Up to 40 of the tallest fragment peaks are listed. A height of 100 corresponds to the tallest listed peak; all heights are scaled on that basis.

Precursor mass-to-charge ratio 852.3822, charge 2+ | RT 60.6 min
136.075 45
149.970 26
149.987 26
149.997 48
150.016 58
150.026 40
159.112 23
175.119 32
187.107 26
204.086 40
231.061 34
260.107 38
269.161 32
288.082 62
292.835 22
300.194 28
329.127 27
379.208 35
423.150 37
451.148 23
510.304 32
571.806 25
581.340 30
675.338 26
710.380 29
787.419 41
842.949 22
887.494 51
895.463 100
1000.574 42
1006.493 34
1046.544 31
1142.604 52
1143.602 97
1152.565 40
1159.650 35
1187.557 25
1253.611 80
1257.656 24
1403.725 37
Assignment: DDGYTEQGQEALQHL, 0.99
Mods: none
Formula: C71H106N20O29
Monoisotopic mass: 1702.7435 Da
Explained intensity: 39%
Fragment assignments: 136.08 (immonium Y), 231.06 (b_2), 269.16 (y_2), 288.08 (b_3), 379.21 (y_3-H2O), 423.15 (a_4), 451.15 (b_4), 510.30 (y_4), 581.34 (y_5), 710.38 (y_6), 895.46 (y_8), 1006.49 (y_9-NH3), 1152.57 (y_10), 1253.61 (y_11)

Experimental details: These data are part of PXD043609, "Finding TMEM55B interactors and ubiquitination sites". This one is from Homo sapiens. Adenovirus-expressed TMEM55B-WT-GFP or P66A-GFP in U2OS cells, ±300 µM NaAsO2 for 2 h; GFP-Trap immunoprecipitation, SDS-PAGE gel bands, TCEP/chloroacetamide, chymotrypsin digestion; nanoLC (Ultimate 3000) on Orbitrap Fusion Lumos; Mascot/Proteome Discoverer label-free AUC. Instrument: Orbitrap Fusion Lumos (fragmentation by HCD).